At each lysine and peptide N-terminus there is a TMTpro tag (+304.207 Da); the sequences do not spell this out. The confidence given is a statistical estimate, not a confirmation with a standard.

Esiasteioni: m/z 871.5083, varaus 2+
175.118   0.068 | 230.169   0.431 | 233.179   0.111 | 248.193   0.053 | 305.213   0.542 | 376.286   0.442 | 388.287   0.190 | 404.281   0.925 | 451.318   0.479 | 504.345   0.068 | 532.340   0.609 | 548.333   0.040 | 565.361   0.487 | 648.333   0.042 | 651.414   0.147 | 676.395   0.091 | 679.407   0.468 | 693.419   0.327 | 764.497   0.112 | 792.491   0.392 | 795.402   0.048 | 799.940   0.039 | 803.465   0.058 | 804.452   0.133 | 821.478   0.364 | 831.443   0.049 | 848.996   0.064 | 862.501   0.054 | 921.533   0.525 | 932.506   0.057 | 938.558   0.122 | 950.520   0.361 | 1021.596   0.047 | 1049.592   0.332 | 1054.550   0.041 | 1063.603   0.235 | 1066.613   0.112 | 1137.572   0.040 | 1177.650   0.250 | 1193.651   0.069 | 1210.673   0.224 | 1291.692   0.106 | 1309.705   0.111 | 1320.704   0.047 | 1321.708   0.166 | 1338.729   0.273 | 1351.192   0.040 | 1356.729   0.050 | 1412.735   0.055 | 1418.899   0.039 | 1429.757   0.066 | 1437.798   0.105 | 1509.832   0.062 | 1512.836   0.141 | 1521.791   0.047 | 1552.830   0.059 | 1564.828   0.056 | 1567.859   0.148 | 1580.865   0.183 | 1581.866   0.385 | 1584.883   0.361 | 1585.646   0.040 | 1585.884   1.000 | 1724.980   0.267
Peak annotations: 451.32 -> y1+, 565.36 -> y2+, 693.42 -> y3+, 821.48 -> y4+, 950.52 -> y5+, 1063.60 -> y6+, 1210.67 -> y7+, 1338.73 -> y8+, 404.28 -> b1+, 532.34 -> b2+, 679.41 -> b3+, 792.49 -> b4+, 921.53 -> b5+, 1049.59 -> b6+, 1177.65 -> b7+, 1291.69 -> b8+, 548.33 -> y2-NH3+, 676.40 -> y3-NH3+, 803.47 -> y4-H2O+, 804.45 -> y4-NH3+, 932.51 -> y5-H2O+, 1193.65 -> y7-NH3+, 1321.71 -> y8-NH3+, 376.29 -> a1+, 504.35 -> a2+, 651.41 -> a3+, 764.50 -> a4+, 1021.60 -> a6+, 862.50 -> parent-H2O++, 305.21 -> intact tag
Proposed peptide: VQFLEQQNK
Conf.: firm, 99%
Other candidates: none close
Modifications: only the fixed ones; Formula: C66[13C]14H130N16[15N]4O22; Error: +0.0 ppm; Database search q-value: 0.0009; Precursor neutral mass: 1741.002 Da; Residues whose order the peaks leave open: none

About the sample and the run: In terms of species, the sample is from Mus musculus. Experimental condition: strain: C57BL/6J; genotype: wild type; mixed in run: ages 6, 15, 24 and 30 months. Proteins were digested with trypsin. Analysis was carried out on Orbitrap Fusion Lumos.